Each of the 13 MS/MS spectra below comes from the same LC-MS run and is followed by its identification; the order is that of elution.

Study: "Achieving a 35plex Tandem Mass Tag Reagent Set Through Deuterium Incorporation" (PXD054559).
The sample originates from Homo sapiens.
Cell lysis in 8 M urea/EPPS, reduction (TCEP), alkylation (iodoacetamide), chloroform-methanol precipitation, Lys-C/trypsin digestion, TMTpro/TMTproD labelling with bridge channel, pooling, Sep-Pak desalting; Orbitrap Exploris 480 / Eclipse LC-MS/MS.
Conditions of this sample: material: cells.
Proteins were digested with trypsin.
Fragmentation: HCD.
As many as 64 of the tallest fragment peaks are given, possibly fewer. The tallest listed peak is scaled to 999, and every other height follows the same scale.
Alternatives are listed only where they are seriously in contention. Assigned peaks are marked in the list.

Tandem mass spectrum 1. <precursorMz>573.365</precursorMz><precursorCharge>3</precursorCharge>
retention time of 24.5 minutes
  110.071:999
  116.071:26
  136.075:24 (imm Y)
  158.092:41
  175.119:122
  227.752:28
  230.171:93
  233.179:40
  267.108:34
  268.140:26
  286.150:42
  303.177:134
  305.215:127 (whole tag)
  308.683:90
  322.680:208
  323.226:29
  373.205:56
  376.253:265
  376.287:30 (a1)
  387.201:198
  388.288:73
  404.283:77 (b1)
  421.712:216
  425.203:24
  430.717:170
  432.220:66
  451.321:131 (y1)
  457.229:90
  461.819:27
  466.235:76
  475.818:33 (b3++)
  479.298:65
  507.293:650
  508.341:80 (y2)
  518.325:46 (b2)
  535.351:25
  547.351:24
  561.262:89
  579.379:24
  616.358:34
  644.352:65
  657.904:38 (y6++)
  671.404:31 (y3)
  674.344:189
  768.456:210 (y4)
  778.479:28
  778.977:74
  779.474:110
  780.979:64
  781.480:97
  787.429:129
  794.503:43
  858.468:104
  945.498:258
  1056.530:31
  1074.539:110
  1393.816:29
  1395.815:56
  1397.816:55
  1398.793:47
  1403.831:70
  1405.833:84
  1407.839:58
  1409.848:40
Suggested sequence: (tmtpro)-VNK(tmtpro)PYGK(tmtpro) (0.90)

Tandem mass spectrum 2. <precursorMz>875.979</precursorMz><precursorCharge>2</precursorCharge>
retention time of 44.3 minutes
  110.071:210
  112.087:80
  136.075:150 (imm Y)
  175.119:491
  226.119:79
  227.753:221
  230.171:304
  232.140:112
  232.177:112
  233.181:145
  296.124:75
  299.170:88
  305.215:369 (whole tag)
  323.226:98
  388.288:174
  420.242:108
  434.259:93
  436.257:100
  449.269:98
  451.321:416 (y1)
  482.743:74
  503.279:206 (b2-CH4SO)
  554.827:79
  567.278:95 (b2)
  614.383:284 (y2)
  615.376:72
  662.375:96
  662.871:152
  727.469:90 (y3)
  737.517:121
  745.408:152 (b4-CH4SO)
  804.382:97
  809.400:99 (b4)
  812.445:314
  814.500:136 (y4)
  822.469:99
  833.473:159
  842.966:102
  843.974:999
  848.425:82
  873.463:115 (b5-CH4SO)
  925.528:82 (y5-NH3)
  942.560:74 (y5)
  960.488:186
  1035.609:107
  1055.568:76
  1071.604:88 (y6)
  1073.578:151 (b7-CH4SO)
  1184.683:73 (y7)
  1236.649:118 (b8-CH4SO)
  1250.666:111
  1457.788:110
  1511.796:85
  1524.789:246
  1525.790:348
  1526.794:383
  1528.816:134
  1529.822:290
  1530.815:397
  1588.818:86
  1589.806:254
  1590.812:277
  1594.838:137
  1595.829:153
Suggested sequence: (tmtpro)-M(ox)DIEQSLYK(tmtpro) (0.90)

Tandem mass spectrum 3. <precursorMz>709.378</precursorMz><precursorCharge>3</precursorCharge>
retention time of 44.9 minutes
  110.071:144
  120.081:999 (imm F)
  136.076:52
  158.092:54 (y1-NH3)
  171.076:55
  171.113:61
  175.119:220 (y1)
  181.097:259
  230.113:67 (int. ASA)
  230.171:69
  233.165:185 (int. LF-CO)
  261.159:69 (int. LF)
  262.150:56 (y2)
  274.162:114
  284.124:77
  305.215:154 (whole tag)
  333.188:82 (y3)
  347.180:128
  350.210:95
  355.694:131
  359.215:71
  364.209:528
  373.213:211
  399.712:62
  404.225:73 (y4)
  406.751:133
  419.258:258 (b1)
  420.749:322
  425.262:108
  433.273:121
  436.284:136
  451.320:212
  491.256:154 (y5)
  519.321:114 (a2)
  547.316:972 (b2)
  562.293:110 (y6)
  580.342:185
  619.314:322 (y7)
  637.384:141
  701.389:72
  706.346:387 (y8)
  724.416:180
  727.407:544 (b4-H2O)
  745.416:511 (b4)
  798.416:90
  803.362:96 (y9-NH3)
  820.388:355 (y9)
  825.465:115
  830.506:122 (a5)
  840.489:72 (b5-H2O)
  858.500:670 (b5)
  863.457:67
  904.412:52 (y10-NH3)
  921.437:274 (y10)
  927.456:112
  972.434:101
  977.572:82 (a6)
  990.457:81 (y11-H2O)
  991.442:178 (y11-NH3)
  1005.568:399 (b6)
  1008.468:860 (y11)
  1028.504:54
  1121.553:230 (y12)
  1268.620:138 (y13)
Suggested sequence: (tmtpro)-NQPTLFISTNSGASAASR (0.99)

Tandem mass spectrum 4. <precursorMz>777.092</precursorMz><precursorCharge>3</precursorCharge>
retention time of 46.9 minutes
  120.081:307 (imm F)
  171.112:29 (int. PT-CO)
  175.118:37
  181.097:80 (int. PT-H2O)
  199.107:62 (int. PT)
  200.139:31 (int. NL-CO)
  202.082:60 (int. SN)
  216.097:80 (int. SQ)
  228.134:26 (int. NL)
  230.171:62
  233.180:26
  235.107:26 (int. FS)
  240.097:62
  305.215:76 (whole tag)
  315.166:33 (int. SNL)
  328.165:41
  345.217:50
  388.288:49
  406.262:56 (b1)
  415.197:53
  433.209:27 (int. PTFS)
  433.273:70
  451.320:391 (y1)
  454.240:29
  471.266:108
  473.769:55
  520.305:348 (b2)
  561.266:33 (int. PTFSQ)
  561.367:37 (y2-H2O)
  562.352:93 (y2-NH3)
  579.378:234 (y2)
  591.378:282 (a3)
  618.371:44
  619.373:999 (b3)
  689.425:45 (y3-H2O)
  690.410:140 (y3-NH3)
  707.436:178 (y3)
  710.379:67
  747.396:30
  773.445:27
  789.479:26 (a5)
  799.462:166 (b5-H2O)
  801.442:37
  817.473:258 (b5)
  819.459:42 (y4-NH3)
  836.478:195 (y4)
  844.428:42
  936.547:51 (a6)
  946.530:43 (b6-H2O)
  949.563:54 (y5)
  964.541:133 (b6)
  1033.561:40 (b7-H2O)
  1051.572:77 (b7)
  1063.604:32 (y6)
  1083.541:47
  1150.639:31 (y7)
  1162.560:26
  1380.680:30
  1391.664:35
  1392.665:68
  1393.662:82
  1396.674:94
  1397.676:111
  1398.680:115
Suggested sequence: (tmtpro)-TNVPTFSQSNLEQQK(tmtpro) (0.99)

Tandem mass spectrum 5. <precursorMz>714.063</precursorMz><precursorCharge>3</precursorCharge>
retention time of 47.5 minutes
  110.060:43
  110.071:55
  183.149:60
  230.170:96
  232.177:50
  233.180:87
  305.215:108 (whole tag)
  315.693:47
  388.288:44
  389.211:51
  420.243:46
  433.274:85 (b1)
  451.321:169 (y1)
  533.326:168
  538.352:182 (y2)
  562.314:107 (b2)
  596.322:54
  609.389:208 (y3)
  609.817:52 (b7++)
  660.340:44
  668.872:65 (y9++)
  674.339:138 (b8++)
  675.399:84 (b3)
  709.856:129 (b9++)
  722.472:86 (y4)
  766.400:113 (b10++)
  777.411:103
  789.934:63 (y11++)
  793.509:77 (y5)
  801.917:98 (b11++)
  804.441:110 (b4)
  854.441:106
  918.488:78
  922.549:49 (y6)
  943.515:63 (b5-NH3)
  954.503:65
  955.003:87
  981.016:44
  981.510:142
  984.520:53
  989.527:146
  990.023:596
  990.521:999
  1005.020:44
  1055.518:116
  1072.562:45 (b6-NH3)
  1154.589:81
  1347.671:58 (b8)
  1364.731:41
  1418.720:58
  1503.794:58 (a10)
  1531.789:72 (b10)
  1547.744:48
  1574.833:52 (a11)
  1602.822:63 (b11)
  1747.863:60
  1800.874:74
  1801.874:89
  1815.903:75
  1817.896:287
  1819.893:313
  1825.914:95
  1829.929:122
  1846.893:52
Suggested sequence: (tmtpro)-QELEREEEALASK(tmtpro) (0.99)

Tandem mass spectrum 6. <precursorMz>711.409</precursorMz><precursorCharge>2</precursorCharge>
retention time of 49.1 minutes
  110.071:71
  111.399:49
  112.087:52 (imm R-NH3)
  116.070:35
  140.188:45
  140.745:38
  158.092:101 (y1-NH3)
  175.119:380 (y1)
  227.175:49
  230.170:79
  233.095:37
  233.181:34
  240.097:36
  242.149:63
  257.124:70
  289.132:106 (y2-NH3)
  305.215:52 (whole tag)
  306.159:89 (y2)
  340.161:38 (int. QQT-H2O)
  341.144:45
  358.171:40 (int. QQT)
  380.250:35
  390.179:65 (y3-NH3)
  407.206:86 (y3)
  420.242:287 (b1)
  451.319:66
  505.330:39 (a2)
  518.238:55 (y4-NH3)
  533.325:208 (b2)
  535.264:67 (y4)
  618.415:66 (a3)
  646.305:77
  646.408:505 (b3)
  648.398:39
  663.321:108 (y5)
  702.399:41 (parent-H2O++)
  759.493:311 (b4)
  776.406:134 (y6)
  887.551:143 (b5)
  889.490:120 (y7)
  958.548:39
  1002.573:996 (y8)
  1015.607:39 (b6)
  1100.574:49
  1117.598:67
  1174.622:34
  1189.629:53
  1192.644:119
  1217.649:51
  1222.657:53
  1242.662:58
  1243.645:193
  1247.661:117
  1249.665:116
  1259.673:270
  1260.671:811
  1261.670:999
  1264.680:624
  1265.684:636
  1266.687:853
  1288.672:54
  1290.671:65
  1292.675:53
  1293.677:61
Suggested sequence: (tmtpro)-DLLIQQTMR (0.99)

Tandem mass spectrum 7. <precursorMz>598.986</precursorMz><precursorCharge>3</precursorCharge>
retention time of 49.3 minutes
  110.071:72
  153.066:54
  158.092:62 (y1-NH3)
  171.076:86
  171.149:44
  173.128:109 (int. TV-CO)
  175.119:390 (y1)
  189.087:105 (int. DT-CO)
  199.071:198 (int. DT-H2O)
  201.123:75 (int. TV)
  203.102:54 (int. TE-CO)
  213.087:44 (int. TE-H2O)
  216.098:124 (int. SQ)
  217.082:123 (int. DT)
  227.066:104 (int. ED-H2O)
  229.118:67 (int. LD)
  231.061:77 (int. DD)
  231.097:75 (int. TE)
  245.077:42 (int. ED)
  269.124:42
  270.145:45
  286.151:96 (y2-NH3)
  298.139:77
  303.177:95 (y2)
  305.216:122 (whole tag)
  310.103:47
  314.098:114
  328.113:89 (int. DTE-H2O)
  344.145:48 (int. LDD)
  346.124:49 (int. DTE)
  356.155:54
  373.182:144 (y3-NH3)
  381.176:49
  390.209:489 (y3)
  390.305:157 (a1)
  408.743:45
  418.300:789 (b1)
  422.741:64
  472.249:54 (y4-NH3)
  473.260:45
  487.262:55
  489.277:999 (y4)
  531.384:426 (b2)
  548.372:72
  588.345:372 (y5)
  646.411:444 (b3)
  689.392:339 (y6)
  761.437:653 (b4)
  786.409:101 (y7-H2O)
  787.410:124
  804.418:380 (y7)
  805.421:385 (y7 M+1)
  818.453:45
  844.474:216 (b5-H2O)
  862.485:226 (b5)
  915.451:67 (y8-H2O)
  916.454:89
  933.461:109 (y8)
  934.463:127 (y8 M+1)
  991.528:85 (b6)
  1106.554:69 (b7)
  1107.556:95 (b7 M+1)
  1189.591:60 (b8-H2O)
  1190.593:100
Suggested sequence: (tmtpro)-ILDDTEDTVVSQR (0.99)

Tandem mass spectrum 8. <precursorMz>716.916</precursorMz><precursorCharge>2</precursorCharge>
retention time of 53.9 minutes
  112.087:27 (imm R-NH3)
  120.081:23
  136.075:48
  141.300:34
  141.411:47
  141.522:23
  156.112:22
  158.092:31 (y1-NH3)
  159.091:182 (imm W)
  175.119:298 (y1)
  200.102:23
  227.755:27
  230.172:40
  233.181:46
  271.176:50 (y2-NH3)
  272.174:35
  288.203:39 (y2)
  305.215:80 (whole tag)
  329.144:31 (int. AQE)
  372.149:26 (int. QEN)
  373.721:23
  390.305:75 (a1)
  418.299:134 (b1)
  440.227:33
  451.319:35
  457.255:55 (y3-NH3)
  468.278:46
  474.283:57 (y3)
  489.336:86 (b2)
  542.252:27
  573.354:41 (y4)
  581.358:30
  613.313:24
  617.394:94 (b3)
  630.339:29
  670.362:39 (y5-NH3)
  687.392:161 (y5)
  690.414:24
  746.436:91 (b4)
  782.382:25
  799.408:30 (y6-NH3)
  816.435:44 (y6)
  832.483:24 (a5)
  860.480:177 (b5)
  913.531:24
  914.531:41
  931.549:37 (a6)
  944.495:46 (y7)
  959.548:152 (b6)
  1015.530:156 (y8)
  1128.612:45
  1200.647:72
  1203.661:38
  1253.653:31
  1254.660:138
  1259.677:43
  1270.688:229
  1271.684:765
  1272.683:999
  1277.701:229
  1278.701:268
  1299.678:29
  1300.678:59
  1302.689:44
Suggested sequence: (tmtpro)-LAQENVWLR (0.99)

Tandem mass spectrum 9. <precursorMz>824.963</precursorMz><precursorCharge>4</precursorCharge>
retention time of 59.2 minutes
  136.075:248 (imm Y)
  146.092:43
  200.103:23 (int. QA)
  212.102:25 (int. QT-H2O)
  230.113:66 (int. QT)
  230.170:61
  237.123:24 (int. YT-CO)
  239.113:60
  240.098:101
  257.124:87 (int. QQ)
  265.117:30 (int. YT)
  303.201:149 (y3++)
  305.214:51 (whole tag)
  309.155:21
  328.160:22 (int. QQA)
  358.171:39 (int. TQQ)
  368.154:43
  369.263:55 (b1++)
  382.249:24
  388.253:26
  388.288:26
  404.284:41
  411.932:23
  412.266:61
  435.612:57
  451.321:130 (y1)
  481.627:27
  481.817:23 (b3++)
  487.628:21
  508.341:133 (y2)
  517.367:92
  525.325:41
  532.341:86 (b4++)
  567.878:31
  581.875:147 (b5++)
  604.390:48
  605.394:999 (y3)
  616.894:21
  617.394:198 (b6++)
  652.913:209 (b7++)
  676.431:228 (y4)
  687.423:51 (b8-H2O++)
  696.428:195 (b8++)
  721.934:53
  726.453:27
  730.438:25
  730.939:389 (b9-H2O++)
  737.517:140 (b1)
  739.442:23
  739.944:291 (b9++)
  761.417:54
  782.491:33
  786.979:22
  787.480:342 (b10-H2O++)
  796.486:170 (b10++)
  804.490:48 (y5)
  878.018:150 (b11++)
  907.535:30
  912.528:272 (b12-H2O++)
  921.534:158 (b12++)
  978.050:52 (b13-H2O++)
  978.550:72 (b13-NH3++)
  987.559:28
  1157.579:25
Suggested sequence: (tmtpro)-K(tmtpro)PQTVAASSIYSMYTQQQAPGK(tmtpro) (0.99)

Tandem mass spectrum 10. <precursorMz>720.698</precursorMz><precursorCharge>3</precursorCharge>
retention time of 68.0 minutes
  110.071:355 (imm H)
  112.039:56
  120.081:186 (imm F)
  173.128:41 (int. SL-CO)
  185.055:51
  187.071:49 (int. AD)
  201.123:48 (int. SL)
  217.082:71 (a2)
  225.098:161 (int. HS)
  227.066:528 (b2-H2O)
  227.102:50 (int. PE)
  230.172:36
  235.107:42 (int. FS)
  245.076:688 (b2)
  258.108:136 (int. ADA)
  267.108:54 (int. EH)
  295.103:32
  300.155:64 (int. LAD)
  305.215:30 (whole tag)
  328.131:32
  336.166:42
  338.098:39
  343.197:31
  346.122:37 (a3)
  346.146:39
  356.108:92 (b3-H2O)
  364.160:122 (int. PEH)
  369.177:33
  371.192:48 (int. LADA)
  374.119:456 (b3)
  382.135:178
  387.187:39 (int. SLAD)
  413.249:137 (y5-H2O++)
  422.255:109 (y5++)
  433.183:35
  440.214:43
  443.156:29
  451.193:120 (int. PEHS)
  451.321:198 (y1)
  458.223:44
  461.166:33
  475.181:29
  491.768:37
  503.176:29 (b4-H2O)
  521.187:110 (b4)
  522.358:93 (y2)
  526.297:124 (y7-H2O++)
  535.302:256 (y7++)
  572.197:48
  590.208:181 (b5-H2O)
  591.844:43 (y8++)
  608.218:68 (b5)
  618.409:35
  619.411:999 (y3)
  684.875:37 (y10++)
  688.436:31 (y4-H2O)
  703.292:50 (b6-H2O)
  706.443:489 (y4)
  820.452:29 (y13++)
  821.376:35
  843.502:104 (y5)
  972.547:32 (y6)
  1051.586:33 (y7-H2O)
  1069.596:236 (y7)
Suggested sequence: (ac)-SDEFSLADALPEHSPAK(tmtpro) (0.99)

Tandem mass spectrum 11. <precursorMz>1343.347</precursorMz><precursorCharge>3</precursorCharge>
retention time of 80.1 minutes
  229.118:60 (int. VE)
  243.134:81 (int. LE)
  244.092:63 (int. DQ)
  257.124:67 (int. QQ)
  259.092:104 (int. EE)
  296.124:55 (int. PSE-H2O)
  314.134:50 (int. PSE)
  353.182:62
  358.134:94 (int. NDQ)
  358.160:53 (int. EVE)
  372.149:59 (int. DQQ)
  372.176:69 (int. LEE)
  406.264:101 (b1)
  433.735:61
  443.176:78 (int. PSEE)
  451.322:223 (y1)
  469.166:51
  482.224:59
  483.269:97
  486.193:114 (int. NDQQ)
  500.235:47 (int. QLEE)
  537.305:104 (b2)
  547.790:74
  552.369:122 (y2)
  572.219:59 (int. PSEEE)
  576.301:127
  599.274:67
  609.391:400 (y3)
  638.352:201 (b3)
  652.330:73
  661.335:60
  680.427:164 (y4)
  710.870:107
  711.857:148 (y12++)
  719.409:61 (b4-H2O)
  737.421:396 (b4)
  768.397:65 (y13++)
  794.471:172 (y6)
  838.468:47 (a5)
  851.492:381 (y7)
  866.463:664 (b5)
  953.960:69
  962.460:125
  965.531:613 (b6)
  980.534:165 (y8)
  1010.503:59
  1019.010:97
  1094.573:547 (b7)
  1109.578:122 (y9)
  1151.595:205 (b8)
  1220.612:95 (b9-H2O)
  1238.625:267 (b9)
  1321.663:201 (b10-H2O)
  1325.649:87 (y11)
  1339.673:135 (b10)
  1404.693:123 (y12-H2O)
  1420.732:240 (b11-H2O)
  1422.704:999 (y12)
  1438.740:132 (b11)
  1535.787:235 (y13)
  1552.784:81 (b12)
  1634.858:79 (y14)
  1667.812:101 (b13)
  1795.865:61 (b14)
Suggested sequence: (tmtpro)-TMTVEVEGSTVNDQQLEEVVLPSEEEGGGAGTK(tmtpro) (0.99)

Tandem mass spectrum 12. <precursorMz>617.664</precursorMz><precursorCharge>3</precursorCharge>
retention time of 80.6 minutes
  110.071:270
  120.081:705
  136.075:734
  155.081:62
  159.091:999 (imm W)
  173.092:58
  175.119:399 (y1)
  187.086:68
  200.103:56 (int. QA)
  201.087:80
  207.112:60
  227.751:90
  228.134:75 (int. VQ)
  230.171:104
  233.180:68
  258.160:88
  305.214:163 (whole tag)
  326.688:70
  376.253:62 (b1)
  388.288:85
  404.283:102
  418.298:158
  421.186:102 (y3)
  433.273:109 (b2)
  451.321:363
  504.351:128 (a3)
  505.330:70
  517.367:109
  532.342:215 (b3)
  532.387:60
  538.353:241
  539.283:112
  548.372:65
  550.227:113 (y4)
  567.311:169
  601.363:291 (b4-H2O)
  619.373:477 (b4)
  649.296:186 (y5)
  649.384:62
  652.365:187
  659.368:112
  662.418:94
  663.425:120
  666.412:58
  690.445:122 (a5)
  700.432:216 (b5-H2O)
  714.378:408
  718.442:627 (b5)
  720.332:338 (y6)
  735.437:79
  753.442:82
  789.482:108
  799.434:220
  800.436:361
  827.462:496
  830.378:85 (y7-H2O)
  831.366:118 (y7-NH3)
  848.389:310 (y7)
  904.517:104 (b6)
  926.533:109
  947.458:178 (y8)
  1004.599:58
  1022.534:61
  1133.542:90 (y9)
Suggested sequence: (tmtpro)-AGVSVWVQAVEMDR (0.99)
Likely also present: (tmtpro)-FDFLVATSQSK(tmtpro), 3+, precursor 617.69. Ions: y1 451.321, y2 538.353, b2 567.311, y3 666.412, b3 714.378, y4 753.442, b4 827.462, b5 926.533

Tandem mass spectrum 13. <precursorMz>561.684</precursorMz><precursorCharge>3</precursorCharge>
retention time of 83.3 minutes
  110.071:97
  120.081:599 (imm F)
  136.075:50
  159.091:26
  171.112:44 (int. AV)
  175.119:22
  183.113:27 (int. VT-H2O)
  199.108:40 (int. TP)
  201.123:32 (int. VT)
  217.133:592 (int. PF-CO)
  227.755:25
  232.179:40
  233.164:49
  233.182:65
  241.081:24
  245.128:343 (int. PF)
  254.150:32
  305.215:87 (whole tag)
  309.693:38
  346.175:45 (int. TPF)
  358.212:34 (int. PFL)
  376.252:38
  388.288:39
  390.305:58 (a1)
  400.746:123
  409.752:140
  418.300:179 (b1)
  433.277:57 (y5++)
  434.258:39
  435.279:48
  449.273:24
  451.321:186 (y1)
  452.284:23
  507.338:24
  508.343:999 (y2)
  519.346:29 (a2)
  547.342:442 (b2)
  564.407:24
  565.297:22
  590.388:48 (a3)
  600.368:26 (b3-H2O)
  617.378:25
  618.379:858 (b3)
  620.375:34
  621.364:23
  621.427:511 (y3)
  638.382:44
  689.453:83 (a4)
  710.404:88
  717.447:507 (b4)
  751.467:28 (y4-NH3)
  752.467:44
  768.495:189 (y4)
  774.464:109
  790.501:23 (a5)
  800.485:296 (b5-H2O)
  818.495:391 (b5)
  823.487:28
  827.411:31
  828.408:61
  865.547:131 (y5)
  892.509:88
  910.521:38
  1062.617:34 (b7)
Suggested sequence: (tmtpro)-LEAVTPFLGK(tmtpro) (0.99)